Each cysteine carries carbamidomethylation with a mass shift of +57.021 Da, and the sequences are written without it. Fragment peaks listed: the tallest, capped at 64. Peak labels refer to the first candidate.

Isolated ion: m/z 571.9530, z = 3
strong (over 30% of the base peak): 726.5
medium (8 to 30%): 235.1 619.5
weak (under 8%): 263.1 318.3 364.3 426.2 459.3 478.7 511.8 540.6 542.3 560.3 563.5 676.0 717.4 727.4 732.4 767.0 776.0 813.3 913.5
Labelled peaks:
619.5,y11++
676.0,y12++ +L
726.5,y13++ +T
263.1,b2 +YV
767.0,y14-H2O++
235.1,a2
Likeliest peptide: YVTLSAIDFDRDGNK
Est. probability: 99%
Alternative assignments: nothing close
Molecular formula: C75H116N20O26
Monoisotopic mass: 1712.8370 Da
Error: +0.1 ppm
Explained intensity: 81%
Bond coverage: 3 of 14
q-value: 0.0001

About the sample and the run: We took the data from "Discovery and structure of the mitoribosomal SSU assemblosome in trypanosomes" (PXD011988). The biological source of the sample is Trypanosoma brucei brucei TREU927. Reduction (TCEP), alkylation (iodoacetamide), Lys-C and trypsin digestion, Sep-Pak tC18 cleanup; LC-MS/MS on LTQ Orbitrap Elite, 120,000 resolution MS1, ion trap fragmentation. Digestion enzyme: trypsin. Measurements were performed with LTQ Orbitrap Elite as the instrument. Low-resolution MS/MS; allow 0.5 m/z on fragment masses.